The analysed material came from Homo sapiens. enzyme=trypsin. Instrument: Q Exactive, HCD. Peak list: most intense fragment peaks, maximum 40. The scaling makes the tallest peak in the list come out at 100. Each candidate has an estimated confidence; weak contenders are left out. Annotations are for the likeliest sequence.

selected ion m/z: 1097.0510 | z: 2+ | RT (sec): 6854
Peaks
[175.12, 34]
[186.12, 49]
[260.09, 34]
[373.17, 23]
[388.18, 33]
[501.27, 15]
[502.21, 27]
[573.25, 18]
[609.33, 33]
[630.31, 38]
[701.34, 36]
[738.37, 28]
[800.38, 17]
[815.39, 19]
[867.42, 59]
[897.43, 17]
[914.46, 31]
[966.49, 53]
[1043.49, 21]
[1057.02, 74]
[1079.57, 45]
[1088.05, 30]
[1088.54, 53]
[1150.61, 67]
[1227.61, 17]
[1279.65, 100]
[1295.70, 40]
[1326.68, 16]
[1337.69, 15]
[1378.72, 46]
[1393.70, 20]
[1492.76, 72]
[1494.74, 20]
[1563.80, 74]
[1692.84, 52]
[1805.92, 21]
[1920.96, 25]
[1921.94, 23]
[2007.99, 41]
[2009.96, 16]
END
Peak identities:
y1 +R: 175.12
y5: 609.33
y6 +E: 738.37
y7 +E: 867.42
y8 +V: 966.49
y9 +L: 1079.57
y10 +A: 1150.61
y11 +E: 1279.65
y12 +V: 1378.72
y13 +N: 1492.76
y14 +A: 1563.80
y15 +E: 1692.84
y16 +L: 1805.92
y17 +D: 1920.96
y18 +S: 2007.99
b1 +[Carbamidomethyl]-K: 186.12
b3 +SD: 388.18
b4 +L: 501.27
b5 +E: 630.31
b6 +A: 701.34
b7 +N: 815.39
b8 +V: 914.46
b9 +E: 1043.49
b11 +AL: 1227.61
b12 +V: 1326.68
b8-NH3: 897.43
parent-H2O^2+: 1088.05
parent-NH3^2+: 1088.54
Sequences that fit:
#1 [Carbamidomethyl]-KSDLEANVEALVEESSFLR (leaning, 80%)
#2 K[Carbamidomethyl]SDLEANVEALVEESSFLR (doubtful, 10%)
Source protein: Keratin, type II cuticular Hb5 (KRT85, P78386)
Neutral mass: 2192.087 Da